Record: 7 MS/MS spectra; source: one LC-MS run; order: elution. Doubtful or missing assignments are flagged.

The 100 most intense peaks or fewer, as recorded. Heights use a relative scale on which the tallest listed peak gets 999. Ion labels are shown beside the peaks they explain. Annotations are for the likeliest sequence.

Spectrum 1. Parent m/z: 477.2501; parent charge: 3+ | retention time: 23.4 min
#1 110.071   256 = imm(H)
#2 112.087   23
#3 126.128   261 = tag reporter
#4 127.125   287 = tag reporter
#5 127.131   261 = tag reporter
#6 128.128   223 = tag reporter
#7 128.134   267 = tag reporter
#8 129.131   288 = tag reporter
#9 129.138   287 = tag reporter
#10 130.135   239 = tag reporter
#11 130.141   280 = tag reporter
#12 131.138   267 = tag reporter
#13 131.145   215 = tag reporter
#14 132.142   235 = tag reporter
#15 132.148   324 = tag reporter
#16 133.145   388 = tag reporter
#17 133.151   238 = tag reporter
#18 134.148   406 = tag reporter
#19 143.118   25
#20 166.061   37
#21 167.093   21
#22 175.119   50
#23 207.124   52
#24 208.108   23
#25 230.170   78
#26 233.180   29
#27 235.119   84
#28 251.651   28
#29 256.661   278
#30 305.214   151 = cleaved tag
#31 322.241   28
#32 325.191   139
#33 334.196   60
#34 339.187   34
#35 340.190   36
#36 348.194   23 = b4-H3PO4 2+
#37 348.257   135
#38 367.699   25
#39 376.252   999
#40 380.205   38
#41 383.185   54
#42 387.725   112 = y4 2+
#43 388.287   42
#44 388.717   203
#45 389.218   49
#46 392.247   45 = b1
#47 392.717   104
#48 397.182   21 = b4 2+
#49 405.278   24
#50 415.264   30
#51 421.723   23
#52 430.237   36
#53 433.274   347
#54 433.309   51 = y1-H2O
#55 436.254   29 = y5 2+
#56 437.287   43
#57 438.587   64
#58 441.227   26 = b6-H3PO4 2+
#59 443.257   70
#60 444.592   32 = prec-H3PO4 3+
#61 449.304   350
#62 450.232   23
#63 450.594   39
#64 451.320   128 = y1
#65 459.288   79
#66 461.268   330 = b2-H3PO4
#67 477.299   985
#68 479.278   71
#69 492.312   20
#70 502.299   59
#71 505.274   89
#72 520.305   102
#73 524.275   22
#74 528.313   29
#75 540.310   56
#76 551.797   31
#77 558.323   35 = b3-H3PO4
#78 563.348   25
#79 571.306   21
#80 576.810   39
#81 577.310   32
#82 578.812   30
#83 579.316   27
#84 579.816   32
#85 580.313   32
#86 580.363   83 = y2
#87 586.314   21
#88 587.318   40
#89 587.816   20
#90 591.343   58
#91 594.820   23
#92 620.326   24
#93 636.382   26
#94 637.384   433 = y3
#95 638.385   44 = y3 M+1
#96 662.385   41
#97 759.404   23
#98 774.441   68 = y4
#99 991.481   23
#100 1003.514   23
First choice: [TMTpro]-SS[Phospho]PHGEK[TMTpro], 98%
Bonds covered: 6 of 6
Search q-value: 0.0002
Organism: Homo sapiens
Stretches of unproven order: none

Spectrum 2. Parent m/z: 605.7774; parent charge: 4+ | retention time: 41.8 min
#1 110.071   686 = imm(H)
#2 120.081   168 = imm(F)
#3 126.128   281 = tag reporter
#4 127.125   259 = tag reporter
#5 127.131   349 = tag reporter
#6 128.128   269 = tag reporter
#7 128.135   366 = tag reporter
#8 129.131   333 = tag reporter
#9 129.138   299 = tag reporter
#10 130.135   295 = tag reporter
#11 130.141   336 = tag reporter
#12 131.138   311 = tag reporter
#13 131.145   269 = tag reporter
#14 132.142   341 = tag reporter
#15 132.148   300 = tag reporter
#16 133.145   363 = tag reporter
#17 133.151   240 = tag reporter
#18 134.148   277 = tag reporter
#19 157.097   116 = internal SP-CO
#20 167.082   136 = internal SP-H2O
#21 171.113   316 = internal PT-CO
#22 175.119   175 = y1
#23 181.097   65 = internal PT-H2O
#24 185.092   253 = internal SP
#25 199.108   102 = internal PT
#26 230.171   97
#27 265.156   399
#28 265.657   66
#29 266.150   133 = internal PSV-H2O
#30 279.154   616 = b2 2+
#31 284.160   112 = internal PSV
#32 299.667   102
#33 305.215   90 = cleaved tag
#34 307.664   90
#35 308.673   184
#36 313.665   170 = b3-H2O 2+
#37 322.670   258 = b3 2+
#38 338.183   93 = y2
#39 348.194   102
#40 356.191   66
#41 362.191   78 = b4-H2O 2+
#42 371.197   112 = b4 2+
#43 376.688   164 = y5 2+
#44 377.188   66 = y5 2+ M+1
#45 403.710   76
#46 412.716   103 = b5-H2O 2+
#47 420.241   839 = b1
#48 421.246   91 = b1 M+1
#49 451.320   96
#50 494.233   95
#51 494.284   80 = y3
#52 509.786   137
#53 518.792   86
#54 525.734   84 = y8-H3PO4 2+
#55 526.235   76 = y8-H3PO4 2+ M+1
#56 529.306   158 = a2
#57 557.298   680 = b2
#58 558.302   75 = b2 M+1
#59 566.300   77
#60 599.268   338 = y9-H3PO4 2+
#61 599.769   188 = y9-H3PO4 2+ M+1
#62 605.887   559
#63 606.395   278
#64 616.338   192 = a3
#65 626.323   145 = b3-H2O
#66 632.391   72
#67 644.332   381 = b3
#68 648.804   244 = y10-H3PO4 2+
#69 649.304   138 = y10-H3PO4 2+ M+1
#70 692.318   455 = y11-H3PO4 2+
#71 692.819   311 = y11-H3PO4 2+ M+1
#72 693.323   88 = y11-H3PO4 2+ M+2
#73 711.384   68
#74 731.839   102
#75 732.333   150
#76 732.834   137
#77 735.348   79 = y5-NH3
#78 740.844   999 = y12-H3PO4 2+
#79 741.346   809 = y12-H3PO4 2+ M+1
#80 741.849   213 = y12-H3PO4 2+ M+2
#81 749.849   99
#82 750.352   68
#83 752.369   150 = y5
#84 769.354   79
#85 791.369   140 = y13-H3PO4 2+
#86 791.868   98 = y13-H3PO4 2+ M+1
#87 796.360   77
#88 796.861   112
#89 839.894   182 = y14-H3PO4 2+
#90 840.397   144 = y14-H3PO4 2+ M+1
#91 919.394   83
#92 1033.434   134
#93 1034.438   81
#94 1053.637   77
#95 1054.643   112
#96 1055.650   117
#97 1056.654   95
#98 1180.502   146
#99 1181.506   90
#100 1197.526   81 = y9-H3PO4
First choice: [TMTpro]-DHSPTPSVFNS[Phospho]DEERYR, 99%
Bonds covered: 8 of 16
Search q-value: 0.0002
Organism: Homo sapiens
Stretches of unproven order: T5-D12

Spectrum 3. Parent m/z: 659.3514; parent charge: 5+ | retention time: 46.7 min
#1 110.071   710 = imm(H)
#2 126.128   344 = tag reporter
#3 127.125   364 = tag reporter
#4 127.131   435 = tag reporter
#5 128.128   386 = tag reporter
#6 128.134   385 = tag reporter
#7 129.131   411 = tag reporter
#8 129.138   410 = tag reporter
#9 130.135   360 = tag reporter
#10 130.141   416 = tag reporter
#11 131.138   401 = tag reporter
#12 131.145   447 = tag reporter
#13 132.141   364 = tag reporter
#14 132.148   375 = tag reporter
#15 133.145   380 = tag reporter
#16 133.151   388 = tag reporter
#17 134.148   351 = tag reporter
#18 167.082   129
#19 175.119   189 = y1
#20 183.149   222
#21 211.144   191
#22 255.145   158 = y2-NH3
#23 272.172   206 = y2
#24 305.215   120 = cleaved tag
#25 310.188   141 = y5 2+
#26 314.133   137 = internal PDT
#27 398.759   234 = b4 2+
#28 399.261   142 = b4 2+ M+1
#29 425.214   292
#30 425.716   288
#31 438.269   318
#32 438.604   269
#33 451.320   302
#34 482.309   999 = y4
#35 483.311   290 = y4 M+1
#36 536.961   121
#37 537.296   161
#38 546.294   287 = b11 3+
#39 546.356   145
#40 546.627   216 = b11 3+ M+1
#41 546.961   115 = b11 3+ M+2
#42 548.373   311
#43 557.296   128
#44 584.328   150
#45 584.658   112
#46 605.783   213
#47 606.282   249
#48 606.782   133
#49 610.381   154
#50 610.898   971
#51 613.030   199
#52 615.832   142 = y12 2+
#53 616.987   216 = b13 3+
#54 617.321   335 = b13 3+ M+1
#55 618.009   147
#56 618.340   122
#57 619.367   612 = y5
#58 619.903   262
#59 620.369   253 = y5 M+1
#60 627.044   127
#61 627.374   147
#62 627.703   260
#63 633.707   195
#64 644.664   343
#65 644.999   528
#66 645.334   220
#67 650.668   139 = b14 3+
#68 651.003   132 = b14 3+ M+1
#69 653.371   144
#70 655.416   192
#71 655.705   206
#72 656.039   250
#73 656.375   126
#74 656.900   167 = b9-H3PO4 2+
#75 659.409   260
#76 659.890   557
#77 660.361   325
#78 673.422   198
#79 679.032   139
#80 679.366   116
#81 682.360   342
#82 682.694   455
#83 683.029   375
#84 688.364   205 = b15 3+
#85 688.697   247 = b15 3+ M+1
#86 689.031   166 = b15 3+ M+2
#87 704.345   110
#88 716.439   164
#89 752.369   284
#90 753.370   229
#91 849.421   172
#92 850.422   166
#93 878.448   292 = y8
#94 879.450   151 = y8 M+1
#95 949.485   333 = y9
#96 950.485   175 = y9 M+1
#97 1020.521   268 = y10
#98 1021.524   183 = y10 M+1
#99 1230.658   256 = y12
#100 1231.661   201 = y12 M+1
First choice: [TMTpro]-HVVRPPPRS[Phospho]PEPDTLPLAAGSDHPLPR, 98%
Bonds covered: 12 of 26
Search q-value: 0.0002
Organism: Homo sapiens
Stretches of unproven order: H1-R4, P5-E11, P12-D13, P16-L17, G20-D22, P24-L25

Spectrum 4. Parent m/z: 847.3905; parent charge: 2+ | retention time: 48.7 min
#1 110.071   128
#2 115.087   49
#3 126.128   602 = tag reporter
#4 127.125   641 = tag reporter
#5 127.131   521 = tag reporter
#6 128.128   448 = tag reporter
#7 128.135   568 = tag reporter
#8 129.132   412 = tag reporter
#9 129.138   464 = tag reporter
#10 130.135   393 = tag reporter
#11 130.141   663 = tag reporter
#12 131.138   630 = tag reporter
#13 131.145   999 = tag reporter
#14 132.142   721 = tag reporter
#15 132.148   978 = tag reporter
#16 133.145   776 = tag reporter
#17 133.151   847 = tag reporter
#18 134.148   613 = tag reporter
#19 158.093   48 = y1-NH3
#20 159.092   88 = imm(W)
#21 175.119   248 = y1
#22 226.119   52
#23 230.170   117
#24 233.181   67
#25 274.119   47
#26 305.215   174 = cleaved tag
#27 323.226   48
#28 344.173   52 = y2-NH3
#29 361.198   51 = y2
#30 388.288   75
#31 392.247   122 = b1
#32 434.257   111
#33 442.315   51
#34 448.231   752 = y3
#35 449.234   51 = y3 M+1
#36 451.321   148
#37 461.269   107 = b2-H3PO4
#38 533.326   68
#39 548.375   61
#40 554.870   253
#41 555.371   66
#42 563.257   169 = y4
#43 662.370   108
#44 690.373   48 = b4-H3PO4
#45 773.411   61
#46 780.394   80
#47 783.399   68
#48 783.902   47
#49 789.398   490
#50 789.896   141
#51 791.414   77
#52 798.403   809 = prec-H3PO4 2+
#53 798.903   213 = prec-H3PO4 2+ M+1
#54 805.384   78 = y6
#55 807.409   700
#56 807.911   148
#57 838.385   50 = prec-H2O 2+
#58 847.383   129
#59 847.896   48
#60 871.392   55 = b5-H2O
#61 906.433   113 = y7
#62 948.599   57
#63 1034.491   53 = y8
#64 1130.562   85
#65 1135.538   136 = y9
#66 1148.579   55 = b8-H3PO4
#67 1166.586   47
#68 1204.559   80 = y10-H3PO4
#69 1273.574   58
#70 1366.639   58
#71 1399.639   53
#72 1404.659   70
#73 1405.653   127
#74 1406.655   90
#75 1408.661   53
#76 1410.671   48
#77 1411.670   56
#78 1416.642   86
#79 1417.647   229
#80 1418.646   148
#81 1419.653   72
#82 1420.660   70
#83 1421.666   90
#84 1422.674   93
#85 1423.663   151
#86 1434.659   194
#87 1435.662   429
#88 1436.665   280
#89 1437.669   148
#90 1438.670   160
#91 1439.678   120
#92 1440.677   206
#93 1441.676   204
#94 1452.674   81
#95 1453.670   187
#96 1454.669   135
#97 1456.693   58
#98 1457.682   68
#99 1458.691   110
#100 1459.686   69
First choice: [TMTpro]-SS[Phospho]TQTLEDSWR, 98%
Bonds covered: 9 of 10
Organism: Homo sapiens
Stretches of unproven order: L6-E7

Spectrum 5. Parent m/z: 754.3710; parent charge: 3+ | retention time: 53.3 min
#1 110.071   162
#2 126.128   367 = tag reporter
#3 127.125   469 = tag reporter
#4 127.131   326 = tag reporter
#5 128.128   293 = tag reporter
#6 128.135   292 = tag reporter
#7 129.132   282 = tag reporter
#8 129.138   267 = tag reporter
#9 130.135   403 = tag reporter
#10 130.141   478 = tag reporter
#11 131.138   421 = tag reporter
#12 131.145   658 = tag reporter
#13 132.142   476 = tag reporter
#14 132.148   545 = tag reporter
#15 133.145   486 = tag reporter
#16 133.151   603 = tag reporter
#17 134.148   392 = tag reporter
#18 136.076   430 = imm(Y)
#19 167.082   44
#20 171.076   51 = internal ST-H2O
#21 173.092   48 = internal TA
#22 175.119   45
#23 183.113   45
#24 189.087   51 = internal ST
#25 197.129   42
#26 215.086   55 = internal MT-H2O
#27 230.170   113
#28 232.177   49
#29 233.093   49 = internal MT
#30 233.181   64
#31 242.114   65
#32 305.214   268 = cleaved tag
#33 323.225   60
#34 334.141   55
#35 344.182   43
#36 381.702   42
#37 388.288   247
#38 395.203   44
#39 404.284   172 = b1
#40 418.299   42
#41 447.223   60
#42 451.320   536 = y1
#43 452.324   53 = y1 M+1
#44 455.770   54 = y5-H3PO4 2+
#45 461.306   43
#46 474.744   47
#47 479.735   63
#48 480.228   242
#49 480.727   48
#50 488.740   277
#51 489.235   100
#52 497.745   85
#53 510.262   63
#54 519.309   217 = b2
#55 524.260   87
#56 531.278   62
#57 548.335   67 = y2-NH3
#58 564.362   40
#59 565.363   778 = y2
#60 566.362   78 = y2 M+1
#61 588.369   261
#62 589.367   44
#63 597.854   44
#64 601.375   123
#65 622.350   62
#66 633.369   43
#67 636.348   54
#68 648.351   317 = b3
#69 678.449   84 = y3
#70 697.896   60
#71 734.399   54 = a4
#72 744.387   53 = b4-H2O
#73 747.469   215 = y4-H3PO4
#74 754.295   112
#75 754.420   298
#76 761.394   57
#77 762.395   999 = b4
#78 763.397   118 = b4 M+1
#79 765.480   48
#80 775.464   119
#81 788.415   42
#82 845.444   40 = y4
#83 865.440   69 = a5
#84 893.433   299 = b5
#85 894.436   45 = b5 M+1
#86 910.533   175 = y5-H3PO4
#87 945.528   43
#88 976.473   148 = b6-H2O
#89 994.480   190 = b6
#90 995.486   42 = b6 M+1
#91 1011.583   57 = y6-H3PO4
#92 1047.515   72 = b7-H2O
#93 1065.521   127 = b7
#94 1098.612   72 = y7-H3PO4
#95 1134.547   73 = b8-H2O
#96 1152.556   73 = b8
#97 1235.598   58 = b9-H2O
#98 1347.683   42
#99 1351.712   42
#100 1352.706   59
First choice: [TMTpro]-VDENMTASTYS[Phospho]LNK[TMTpro], 99%
Bonds covered: 12 of 13
Organism: Homo sapiens
Stretches of unproven order: T9-Y10

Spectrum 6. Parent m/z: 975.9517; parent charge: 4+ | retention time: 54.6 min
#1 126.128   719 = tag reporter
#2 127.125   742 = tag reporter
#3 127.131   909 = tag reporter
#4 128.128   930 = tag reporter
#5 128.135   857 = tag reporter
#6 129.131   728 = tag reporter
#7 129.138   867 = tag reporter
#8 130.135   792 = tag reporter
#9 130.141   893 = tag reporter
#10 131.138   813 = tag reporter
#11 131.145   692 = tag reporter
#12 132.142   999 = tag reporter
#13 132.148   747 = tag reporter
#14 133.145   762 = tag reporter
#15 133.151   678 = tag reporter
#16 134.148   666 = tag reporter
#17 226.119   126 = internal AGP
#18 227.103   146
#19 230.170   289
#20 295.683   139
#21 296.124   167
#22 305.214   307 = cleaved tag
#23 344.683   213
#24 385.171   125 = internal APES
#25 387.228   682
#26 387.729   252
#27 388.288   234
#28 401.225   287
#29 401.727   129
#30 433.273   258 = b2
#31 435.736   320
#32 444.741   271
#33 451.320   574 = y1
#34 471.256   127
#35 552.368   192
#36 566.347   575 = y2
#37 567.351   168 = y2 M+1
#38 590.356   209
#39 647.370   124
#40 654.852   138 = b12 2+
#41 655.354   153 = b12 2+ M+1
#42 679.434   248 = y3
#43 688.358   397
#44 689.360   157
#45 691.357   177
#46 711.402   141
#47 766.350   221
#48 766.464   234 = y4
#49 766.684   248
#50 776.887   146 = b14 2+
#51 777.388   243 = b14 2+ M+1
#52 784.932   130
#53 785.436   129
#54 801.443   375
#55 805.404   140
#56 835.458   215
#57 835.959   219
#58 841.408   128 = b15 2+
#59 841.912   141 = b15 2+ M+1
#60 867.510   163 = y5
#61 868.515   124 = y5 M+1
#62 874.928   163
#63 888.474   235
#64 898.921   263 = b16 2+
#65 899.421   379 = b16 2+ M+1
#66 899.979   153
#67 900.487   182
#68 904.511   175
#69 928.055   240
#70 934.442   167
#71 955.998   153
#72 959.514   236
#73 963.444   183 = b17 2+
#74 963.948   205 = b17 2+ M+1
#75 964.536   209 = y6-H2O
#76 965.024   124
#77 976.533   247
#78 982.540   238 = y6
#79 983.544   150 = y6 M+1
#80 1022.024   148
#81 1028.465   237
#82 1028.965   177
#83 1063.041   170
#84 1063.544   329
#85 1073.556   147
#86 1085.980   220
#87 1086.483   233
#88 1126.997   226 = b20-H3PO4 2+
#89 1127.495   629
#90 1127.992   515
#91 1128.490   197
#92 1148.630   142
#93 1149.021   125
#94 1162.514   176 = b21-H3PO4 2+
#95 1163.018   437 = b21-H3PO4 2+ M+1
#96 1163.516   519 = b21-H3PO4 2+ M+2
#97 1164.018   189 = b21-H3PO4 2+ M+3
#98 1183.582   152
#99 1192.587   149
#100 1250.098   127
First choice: [TMTpro]-GARPPAAGPGGDEDEDEEDT[Phospho]APESALDTSLDK[TMTpro], 85%; alternatively [TMTpro]-GARPPAAGPGGDEDEDEEDTAPES[Phospho]ALDTSLDK[TMTpro], 15%
Bonds covered: 12 of 31
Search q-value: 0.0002
Organism: Homo sapiens
Stretches of unproven order: G1-A2, R3-D12, E13-D14, E18-L26

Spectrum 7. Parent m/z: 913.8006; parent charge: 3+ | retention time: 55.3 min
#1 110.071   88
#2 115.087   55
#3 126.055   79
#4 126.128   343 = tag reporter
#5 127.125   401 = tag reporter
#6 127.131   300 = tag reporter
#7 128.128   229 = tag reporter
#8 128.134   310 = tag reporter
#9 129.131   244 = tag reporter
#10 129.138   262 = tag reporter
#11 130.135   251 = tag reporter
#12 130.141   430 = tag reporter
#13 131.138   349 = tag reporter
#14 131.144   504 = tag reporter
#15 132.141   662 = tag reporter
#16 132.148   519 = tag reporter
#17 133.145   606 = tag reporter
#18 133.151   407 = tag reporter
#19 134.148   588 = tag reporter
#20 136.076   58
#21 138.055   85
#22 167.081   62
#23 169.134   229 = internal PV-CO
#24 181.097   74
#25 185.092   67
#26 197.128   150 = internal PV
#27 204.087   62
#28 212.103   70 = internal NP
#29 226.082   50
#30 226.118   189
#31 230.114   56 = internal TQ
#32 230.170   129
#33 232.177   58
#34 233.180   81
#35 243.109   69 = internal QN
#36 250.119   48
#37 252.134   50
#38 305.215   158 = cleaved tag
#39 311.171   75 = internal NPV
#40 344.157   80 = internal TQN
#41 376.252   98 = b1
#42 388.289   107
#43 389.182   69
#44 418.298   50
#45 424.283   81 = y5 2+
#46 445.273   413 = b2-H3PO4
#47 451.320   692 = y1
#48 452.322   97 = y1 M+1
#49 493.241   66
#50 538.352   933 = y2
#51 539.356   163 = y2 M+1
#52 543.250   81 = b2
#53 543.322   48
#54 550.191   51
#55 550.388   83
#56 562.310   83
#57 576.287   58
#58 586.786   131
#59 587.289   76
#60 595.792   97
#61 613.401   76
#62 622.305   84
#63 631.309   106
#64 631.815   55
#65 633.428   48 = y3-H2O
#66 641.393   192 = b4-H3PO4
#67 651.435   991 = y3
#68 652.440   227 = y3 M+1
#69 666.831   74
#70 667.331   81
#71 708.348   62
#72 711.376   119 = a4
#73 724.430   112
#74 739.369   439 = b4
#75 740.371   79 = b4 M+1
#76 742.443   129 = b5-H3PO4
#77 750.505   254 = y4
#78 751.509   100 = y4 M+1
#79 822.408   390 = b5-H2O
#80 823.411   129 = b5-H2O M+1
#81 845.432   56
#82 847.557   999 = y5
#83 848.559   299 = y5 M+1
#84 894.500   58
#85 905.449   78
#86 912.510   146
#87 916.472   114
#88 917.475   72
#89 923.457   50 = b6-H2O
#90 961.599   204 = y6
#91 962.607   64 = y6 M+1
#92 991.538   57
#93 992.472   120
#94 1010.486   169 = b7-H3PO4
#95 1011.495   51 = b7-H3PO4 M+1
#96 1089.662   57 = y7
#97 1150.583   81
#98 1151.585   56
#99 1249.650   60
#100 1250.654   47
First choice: [TMTpro]-AS[Phospho]PVTTS[Phospho]PTAATTQNPVLSK[TMTpro], 80%; alternatively [TMTpro]-AS[Phospho]PVTT[Phospho]SPTAATTQNPVLSK[TMTpro], 15%
Organism: Homo sapiens

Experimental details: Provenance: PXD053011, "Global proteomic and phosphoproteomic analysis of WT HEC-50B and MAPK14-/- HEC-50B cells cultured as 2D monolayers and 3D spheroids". Species sampled: Homo sapiens. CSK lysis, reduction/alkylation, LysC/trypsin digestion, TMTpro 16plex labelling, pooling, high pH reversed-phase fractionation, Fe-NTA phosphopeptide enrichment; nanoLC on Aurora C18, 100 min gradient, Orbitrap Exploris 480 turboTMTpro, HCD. Recorded for this sample: strain: HEC-50B; material: cells; time: 12 days culture; extract: phosphopeptides (Fe-NTA enrichment); mixed conditions: wild type and MAPK14 knockout, 2D monolayer and 3D spheroid; fraction: 4. Proteins were subjected to digestion with trypsin. Peptides were fragmented with HCD and the spectra were recorded on Orbitrap Exploris 480.